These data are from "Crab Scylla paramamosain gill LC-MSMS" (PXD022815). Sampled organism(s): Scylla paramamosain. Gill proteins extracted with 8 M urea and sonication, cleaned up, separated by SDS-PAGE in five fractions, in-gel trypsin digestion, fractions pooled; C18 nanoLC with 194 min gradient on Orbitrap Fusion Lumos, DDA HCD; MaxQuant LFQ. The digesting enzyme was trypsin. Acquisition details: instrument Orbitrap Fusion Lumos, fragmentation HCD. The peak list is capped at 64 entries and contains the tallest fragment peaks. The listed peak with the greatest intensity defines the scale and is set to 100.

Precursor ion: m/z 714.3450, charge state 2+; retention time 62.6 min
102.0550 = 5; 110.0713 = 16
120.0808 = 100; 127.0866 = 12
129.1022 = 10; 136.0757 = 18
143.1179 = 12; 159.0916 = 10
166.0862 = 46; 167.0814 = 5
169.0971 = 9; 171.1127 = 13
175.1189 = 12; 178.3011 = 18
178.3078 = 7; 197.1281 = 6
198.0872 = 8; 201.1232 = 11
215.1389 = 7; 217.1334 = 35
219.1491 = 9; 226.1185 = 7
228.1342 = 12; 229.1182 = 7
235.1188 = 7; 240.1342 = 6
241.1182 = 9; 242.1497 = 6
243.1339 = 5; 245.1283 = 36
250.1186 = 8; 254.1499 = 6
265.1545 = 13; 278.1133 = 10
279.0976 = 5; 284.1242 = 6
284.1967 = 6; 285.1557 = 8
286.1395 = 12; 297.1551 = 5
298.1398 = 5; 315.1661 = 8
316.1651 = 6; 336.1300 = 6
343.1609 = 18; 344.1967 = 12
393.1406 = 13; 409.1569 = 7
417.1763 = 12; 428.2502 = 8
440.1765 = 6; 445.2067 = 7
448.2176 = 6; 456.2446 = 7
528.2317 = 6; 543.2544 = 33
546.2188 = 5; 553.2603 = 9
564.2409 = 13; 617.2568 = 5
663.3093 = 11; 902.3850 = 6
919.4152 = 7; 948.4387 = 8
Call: GDIGLNYDAPFVF [0.99]
Elemental formula: C68H94N14O20
Matched intensity: 40%
Backbone bonds with an ion: 6 of 12
From protein: protein-glutamine gamma-glutamyltransferase (O3P69_015979, A0AAW0T978)
Residues: 432-444
Taxon: Scylla paramamosain
Termini: one end was not made by the enzyme
Residues the ladder does not order: G1-I3, N6-A9, P10-F11
What each peak is:
102.0550 = 5 unknown; 110.0713 = 16 unknown
120.0808 = 100 immonium F; 127.0866 = 12 unknown
129.1022 = 10 unknown; 136.0757 = 18 immonium Y
143.1179 = 12 unknown; 159.0916 = 10 unknown
166.0862 = 46 y_1; 167.0814 = 5 unknown
169.0971 = 9 unknown; 171.1127 = 13 unknown
175.1189 = 12 unknown; 178.3011 = 18 unknown
178.3078 = 7 unknown; 197.1281 = 6 unknown
198.0872 = 8 unknown; 201.1232 = 11 unknown
215.1389 = 7 unknown; 217.1334 = 35 unknown
219.1491 = 9 unknown; 226.1185 = 7 unknown
228.1342 = 12 unknown; 229.1182 = 7 unknown
235.1188 = 7 unknown; 240.1342 = 6 unknown
241.1182 = 9 unknown; 242.1497 = 6 unknown
243.1339 = 5 unknown; 245.1283 = 36 unknown
250.1186 = 8 unknown; 254.1499 = 6 unknown
265.1545 = 13 y_2; 278.1133 = 10 unknown
279.0976 = 5 unknown; 284.1242 = 6 int(DAP)
284.1967 = 6 int(IGL); 285.1557 = 8 int(GLN)
286.1395 = 12 b_3; 297.1551 = 5 unknown
298.1398 = 5 unknown; 315.1661 = 8 a_4
316.1651 = 6 int(APF); 336.1300 = 6 unknown
343.1609 = 18 b_4; 344.1967 = 12 int(PFV)
393.1406 = 13 int(NYD); 409.1569 = 7 unknown
417.1763 = 12 unknown; 428.2502 = 8 a_5
440.1765 = 6 unknown; 445.2067 = 7 unknown
448.2176 = 6 int(GLNY); 456.2446 = 7 b_5
528.2317 = 6 unknown; 543.2544 = 33 unknown
546.2188 = 5 unknown; 553.2603 = 9 b_6-NH3
564.2409 = 13 unknown; 617.2568 = 5 unknown
663.3093 = 11 unknown; 902.3850 = 6 b_9-NH3
919.4152 = 7 b_9; 948.4387 = 8 unknown